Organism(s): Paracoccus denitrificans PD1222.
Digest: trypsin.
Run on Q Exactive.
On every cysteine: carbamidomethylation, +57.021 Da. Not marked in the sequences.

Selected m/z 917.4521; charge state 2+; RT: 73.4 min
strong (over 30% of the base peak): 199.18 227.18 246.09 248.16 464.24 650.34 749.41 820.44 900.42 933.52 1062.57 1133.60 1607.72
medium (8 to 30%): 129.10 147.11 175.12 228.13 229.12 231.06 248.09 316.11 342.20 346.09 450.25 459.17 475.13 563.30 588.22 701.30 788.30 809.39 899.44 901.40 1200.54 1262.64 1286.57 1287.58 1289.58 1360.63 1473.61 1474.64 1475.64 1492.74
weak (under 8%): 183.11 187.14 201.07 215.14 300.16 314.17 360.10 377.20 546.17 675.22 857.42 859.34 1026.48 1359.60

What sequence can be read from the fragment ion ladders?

For precursor m/z 917.4521 and charge 2+: neutral mass 1832.890 Da.

The y series is read from the C-terminus and starts from water plus a proton (19.018):
y1 147.11: +128.09 = K
y2 248.16: +101.05 = T
y3 377.20: +129.04 = E
y4 464.24: +87.04 = S
y5 563.30: +99.06 = V
y6 650.34: +87.04 = S
y7 749.41: +99.07 = V
y8 820.44: +71.03 = A
y9 933.52: +113.08 = L/I
y10 1062.57: +129.05 = E
y11 1133.60: +71.03 = A
y12 1262.64: +129.04 = E
y(n) 1607.72: +345.08 = a gap (residues unknown)
From the end of the y ladder to the whole peptide (MH+): 226.18 = perhaps L/I + L/I

We read the b series from the N-terminus, starting from a proton (1.007):
b2 227.18: +226.17 = perhaps L/I + L/I
b3 342.20: +115.02 = D
b(n) 701.30: +359.10 = a gap (residues unknown)

Joining the ladders at b 342.20 and y 1262.64: 230.06 = perhaps D + D

These steps get as far as [226.17]D[230.06]EAELAVSVSETK, leaving the gaps open. Leu and Ile weigh the same, so both are written L.

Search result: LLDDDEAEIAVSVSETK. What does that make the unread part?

The gap of 226.17 is LL, calculated 226.168.
The gap of 230.06 is DD, calculated 230.054.
The whole peptide comes to 1832.889 Da, against 1832.890 measured.

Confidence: very strong
Ions assigned: y1-H2O 129.10, y1 147.11, a2 199.18, b2 227.18, int(LD) 229.12, int(DD) 231.06, y2 248.16, int(AEI) 314.17, int(DEA) 316.11, b3 342.20, int(DDD) 346.09, int(DDE) 360.10, y3 377.20, int(LDDD) 459.17, y4 464.24, int(DDDE) 475.13, y5 563.30, y6 650.34, b6 701.30, y7 749.41, y8 820.44, y9 933.52, y10 1062.57, y11 1133.60, y12 1262.64, y15 1607.72